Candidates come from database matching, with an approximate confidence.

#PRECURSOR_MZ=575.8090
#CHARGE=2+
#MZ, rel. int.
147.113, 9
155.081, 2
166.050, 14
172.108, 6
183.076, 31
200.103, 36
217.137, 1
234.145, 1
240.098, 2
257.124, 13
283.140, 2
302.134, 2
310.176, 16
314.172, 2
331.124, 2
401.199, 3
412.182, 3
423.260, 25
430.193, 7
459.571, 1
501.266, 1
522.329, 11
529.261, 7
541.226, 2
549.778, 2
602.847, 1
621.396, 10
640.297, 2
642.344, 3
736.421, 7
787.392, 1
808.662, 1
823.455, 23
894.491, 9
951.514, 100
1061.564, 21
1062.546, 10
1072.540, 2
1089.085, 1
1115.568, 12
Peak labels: 951.51 y9 | 200.10 b2 | 183.08 b2-NH3 | 423.26 y3 | 823.46 y7 | 1061.56 y10-H2O | 310.18 y2 | 257.12 b3 | 522.33 y4 | 1062.55 y10-NH3 | 621.40 y5 | 894.49 y8 | 147.11 y1 | 736.42 y6 | 172.11 a2 | 401.20 SDVV internal | 240.10 b3-NH3 | 314.17 DVV internal | 302.13 SDV internal | 331.12 GASD internal
Best hit: AQGASDVVLYK
Chance of being right: 99%
Modified residues: none
Calculated mass: 1149.6030 Da
Mass error: +0.4 ppm
Intensity explained: 84%
Bonds covered: 9 of 10
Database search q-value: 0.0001
From protein: Phenylalanine--tRNA ligase beta subunit (Farsb, Q9WUA2)

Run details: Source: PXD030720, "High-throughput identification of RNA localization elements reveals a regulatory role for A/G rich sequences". The sample under study is from Mus musculus. Recorded for this sample: material: RNA pull-down eluate from differentiated neuronal cell lysate; extract: desthiobiotinylated RNA affinity purification. The peptides result from digestion with trypsin. The mass spectrometer used for acquisition was Q Exactive HF. Fragment peaks have been charge-reduced to 1+ wherever their charge could be determined.